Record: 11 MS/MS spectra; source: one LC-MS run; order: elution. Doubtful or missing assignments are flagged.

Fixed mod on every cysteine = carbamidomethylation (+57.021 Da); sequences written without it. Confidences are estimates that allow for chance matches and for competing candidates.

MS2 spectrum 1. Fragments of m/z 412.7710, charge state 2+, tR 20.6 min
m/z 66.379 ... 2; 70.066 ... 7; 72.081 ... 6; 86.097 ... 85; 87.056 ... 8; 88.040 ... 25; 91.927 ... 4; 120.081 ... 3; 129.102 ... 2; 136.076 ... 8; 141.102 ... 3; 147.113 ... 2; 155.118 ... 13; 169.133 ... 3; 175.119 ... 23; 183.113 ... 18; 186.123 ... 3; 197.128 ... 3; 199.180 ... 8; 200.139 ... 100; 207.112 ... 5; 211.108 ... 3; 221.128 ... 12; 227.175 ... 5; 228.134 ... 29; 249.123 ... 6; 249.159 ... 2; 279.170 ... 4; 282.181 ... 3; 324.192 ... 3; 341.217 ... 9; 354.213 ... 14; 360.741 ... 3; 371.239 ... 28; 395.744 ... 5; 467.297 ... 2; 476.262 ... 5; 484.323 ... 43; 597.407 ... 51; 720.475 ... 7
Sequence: unknown

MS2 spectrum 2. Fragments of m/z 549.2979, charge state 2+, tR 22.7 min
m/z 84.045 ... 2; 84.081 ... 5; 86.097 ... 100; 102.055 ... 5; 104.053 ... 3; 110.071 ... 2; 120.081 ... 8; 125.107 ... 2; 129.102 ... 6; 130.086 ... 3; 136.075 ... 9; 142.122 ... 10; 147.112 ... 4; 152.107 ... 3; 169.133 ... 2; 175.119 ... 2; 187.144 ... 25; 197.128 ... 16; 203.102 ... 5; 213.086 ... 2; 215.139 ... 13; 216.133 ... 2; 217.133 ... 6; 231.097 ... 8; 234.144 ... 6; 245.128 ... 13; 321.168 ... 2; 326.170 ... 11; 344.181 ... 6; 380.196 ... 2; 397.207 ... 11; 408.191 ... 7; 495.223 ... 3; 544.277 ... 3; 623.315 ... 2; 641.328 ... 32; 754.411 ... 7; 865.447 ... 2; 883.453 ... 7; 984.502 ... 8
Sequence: ITEITHLDR (prob. 70%)
Identified fragments:
175.119 → y1
641.328 → y5
321.168 → y5++
754.411 → y6
883.453 → y7
984.502 → y8
215.139 → b2
344.181 → b3
623.315 → y5-H2O
865.447 → y7-H2O
197.128 → b2-H2O
326.170 → b3-H2O
187.144 → a2
203.102 → int(TE-CO)
213.086 → int(TE-H2O)
231.097 → int(TE)
84.045 → Imm-E-H2O
86.097 → Imm-L/I
102.055 → Imm-E
110.071 → Imm-H

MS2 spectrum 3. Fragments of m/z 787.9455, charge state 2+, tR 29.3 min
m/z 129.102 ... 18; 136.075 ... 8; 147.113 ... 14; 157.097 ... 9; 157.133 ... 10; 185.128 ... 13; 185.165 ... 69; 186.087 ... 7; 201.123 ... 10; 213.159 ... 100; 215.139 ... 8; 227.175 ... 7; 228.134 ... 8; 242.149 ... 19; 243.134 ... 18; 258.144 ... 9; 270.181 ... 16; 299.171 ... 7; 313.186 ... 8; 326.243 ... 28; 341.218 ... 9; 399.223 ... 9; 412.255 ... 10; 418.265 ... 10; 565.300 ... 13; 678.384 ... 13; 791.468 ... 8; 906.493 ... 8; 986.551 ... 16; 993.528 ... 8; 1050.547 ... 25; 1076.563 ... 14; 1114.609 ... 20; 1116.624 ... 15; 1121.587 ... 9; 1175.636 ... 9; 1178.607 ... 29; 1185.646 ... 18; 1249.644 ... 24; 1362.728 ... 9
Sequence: no reliable match

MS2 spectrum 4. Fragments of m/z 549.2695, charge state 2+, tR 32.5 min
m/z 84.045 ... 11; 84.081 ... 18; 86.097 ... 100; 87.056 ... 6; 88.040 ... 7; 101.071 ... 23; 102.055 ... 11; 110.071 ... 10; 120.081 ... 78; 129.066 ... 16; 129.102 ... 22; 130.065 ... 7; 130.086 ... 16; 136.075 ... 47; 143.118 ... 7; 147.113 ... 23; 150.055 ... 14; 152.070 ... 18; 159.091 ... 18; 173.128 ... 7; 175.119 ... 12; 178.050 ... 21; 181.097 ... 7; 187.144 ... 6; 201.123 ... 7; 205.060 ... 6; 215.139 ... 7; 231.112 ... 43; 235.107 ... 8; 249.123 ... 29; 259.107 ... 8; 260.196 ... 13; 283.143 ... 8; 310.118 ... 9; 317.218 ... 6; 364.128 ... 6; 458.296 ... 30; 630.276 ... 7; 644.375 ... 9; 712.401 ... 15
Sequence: no peptide assigned

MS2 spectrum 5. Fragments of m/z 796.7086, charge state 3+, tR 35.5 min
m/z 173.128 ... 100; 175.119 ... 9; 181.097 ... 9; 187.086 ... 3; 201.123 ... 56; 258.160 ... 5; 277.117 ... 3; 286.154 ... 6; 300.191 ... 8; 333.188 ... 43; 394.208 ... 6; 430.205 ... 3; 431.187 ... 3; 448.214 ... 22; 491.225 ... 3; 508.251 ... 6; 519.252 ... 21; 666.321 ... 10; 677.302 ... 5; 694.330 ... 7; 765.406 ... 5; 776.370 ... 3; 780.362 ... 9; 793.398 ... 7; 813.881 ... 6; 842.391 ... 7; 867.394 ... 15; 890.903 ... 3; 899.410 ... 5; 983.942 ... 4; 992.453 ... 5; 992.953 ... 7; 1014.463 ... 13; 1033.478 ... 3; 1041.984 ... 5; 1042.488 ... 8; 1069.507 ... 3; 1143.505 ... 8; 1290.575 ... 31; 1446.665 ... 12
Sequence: not identified

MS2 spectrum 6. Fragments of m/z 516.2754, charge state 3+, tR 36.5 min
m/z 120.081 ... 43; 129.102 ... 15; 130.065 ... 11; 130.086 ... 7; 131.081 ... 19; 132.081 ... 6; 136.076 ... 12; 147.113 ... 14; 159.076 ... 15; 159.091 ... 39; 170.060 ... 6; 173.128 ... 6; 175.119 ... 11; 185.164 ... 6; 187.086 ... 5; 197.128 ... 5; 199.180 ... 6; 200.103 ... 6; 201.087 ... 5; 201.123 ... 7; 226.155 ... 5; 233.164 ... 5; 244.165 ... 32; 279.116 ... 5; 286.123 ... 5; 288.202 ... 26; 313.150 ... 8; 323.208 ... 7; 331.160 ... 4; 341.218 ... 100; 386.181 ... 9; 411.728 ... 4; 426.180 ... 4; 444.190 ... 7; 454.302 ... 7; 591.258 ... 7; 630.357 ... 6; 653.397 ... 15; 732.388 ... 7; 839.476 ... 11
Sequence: LGVDM(+15.99)GIITDIDIR (prob. 45%)
Identified fragments:
175.119 → y1
288.202 → y2
732.388 → y6

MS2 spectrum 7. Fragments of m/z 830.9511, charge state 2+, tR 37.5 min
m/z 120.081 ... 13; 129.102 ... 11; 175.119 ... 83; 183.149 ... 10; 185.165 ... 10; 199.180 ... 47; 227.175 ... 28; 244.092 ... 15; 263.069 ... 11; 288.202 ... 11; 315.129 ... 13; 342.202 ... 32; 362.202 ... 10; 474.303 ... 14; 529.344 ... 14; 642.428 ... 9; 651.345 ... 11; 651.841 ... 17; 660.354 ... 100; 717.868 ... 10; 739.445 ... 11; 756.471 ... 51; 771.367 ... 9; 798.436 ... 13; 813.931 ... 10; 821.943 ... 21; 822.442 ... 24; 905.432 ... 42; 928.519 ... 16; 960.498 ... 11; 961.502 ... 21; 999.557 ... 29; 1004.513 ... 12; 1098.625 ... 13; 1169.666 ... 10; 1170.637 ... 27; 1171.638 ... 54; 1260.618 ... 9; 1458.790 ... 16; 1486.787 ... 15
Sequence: no reliable match

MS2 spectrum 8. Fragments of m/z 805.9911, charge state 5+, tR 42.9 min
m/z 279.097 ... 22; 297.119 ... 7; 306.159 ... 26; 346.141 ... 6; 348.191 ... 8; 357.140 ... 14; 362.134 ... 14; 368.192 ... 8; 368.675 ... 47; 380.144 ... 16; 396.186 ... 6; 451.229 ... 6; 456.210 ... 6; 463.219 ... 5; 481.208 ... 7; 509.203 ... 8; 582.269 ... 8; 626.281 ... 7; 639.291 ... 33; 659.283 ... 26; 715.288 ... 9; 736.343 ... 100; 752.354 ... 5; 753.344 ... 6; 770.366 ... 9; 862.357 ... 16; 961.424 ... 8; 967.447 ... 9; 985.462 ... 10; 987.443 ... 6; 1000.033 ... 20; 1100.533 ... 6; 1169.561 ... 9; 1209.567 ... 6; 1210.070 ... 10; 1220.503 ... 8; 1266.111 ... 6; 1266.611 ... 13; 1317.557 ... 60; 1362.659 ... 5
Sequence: unassigned

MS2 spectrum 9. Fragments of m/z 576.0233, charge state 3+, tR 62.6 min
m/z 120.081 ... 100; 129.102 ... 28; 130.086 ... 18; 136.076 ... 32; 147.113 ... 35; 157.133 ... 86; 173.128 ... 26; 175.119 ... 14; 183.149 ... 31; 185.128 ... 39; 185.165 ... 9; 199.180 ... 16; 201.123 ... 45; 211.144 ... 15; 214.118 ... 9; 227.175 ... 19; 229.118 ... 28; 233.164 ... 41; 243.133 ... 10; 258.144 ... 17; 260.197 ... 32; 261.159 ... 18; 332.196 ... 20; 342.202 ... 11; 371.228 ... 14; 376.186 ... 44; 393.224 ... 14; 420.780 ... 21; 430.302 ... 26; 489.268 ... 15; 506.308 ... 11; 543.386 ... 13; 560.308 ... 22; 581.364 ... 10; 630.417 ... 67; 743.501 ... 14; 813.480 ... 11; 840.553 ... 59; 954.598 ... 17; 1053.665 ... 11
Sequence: not identified

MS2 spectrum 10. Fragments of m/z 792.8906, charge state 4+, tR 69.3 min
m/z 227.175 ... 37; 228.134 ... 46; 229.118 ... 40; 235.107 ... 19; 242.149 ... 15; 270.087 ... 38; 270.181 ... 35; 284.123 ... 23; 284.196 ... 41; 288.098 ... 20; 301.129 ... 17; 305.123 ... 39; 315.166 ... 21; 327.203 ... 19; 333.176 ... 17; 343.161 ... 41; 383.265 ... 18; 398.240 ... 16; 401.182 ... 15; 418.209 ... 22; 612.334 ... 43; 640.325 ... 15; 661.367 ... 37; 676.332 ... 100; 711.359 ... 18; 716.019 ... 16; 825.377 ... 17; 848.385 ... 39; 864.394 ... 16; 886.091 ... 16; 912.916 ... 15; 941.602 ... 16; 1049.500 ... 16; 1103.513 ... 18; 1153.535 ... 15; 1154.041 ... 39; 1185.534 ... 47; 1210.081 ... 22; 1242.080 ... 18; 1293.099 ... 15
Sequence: none found

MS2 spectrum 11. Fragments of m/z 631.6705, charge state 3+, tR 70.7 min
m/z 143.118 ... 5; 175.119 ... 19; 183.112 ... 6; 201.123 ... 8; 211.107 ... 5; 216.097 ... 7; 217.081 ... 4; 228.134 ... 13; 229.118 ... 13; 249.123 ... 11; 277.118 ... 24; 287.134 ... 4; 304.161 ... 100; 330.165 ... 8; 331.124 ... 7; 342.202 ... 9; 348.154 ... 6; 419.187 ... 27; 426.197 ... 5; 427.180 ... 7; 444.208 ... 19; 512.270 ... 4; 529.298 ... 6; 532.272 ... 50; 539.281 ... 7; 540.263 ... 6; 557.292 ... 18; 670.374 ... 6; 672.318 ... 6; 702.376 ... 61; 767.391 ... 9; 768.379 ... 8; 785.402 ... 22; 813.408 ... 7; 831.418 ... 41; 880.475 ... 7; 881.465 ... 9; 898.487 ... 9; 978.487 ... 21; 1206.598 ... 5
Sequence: no confident match

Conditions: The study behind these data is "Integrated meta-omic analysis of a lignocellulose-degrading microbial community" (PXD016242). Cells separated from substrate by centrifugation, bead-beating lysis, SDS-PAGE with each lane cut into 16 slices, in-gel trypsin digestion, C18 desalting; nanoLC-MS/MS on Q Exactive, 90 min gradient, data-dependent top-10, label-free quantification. Proteins were digested with trypsin. Mass spectrometer Q Exactive, fragmentation HCD.